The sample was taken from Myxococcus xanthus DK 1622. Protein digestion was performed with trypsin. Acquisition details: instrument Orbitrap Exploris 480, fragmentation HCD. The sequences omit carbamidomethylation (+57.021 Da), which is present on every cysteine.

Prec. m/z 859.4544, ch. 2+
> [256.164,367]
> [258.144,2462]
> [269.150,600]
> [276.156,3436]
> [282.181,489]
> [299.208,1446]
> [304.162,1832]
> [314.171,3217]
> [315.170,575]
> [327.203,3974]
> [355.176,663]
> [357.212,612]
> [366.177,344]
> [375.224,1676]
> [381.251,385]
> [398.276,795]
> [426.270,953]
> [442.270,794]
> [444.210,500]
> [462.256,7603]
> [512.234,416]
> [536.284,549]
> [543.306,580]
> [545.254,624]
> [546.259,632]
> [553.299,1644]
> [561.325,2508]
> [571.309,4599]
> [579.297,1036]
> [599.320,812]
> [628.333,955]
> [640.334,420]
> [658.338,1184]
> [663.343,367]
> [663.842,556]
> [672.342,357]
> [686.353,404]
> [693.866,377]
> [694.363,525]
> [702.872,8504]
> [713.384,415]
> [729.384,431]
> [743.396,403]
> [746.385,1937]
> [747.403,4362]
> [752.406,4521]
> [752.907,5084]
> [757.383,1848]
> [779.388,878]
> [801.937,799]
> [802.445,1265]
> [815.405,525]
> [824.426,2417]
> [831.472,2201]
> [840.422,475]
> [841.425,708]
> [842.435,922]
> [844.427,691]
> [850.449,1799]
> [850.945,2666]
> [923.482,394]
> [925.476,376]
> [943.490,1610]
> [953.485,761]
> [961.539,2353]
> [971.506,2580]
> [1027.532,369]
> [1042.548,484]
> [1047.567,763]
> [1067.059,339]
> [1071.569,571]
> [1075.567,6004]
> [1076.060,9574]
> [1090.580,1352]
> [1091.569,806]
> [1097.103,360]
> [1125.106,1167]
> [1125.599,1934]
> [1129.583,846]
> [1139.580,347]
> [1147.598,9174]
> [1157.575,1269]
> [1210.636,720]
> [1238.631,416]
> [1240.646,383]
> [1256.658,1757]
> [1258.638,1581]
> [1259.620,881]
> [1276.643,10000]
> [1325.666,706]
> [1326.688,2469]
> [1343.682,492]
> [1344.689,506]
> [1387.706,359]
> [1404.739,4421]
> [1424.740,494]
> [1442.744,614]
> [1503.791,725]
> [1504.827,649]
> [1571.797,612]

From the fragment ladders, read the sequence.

Precursor neutral mass is 1716.894 Da (m/z 859.4544, charge state 2+).

y ladder, read from the C-terminal end, beginning with water plus a proton (19.018):
y2 276.156: +257.138 = a gap consistent with E + K, or R + T
y3 375.224: +99.068 = V
y4 462.256: +87.032 = S
y5 561.325: +99.069 = V
y6 747.403: +186.078 = W
y8 961.539: +214.136 = a gap consistent with L/I + T
y9 1090.580: +129.041 = E
y10 1147.598: +57.018 = G
y11 1276.643: +129.045 = E
y12 1404.739: +128.096 = K
y13 1503.791: +99.052 = V
Whole peptide (MH+) minus the last y ion: 214.11 = a gap consistent with D + V

In the b series, reading runs from the N-terminus and begins at a proton (1.007):
b(n) 314.171: +313.164 = an unresolved gap
b(n) 442.270: +128.099 = K
b(n) 571.309: +129.039 = E
b(n) 628.333: +57.024 = G
b(n) 971.506: +343.173 = an unresolved gap
b(n) 1157.575: +186.069 = W
b(n) 1256.658: +99.083 = V
b(n) 1343.682: +87.024 = S
b(n) 1442.744: +99.062 = V
b(n) 1571.797: +129.053 = E
From the last b ion to the whole peptide (MH+ - H2O): 128.09 = K

Combined: (214.11 Da)VKEGE(214.136 Da)WVSVEK. These steps give only the mass of each gap.

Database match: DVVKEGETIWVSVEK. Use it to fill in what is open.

The gap of 214.11 is DV, calculated 214.095.
The gap of 214.136 is TI, calculated 214.132.
Peptide mass: 1716.893 Da (calculated).

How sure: 0.99
Assignments: y2 = 276.156, y3 = 375.224, y4 = 462.256, y5 = 561.325, y6 = 747.403, y8 = 961.539, y9 = 1090.580, y10 = 1147.598, y11 = 1276.643, y12 = 1404.739, y12++ = 702.872, y13 = 1503.791, y13++ = 752.406, y14++ = 801.937, b3 = 314.171, b4 = 442.270, b5 = 571.309, b6 = 628.333, b9 = 971.506, b10 = 1157.575, b10++ = 579.297, b11 = 1256.658, b12 = 1343.682, b12++ = 672.342, b13 = 1442.744, b14 = 1571.797, y2-H2O = 258.144, y3-H2O = 357.212, y6-H2O = 729.384, y10-H2O = 1129.583, y11-H2O = 1258.638, y11-NH3 = 1259.620, y12-NH3 = 1387.706, y12-H2O++ = 693.866, y12-NH3++ = 694.363, y13-H2O++ = 743.396, b5-H2O = 553.299, b9-H2O = 953.485, b10-H2O = 1139.580, b11-H2O = 1238.631, b12-H2O = 1325.666, b12-H2O++ = 663.343, b13-H2O = 1424.740, parent-H2O++ = 850.449, parent-NH3++ = 850.945, internal KEGE = 444.210, b12-H2O++ isotope = 663.842, y13++ isotope = 752.907, y14++ isotope = 802.445, b12 isotope = 1344.689